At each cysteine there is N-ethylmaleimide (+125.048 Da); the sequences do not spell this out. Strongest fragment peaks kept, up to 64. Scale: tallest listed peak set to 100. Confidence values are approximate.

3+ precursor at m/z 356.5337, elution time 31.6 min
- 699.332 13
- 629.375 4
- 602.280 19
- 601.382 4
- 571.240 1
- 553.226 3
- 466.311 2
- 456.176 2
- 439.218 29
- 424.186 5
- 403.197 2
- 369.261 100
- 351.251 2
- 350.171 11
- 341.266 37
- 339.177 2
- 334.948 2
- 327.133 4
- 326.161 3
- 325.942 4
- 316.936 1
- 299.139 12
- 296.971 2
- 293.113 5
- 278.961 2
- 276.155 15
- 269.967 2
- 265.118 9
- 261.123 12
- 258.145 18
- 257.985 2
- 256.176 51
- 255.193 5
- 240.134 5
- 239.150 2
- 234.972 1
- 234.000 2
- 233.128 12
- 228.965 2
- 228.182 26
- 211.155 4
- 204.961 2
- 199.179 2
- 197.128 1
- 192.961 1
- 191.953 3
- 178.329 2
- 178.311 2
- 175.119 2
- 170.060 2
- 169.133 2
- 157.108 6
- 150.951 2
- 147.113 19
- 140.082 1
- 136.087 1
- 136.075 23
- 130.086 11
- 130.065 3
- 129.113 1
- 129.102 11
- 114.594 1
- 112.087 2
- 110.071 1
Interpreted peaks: 147.113: y1 +K; 276.155: y2 +E; 439.218: y3 +Y; 602.280: y4 +Y; 699.332: y5 +P; 350.171: y5++; 256.176: b2 +RV; 369.261: b3 +L; 466.311: b4 +P; 629.375: b5 +Y; 129.102: y1-H2O; 130.086: y1-NH3; 258.145: y2-H2O; 239.150: b2-NH3; 351.251: b3-H2O; 129.113: a1; 228.182: a2; 341.266: a3; 601.382: a5; 233.128: internal-PY-CO; 261.123: internal-PY; 265.118: internal-YE-CO; 293.113: internal-YE; 299.139: internal-YY-CO; 327.133: internal-YY; 424.186: internal-PYY; 456.176: internal-YYE; 553.226: internal-PYYE; 112.087: imm. R-NH3; 136.075: imm. Y
Peptide: RVLPYYEK, 99%
Mods: none | Molecular formula: C51H78N12O13 | Calculated monoisotopic mass: 1066.5811 Da | Mass error: -1.7 ppm | Explained intensity: 86% | Measured neutral mass: 1066.579 Da | Order taken from the database: R1-V2

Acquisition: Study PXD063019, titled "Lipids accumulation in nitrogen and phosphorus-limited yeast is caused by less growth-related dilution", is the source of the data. Species in the dataset: Yarrowia lipolytica and Rhodotorula toruloides. Conditions of this sample: strain: IFO0880; material: cells; method: label-free data-dependent acquisition, Orbitrap Fusion Lumos. Enzyme used for proteolysis: trypsin. The technique used to fragment the peptides was HCD.